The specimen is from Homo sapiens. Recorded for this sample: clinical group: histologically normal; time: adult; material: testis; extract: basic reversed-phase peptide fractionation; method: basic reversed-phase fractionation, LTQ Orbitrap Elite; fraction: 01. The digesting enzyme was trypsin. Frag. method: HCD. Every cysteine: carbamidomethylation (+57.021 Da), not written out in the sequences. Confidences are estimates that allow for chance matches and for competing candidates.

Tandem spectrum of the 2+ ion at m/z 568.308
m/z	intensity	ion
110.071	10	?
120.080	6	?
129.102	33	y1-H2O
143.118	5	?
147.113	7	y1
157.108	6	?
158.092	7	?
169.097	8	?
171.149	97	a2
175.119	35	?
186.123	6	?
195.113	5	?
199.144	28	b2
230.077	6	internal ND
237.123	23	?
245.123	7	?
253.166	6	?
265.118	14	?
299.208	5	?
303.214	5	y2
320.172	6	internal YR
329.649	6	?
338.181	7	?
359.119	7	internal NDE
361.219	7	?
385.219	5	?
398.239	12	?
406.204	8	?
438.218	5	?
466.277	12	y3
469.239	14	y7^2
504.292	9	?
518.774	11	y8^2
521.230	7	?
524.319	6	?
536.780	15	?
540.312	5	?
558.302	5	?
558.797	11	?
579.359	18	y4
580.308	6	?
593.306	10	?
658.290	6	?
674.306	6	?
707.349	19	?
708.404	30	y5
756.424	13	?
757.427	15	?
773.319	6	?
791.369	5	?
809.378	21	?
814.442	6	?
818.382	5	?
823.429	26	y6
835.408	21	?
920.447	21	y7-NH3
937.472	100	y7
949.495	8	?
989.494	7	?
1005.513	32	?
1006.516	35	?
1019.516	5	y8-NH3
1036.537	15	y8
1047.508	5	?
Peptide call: VVNDELYRK
Estimated confidence: 0.99
Close rivals: none in contention
Formula: C50H82N14O16; Theoretical neutral mass: 1134.6033 Da; Bonds covered: 8 of 8; Protein: Type II inositol 1,4,5-trisphosphate 5-phosphatase (INPP5B, P32019); Observed mass: 1134.601 Da; Stretches of unproven order: none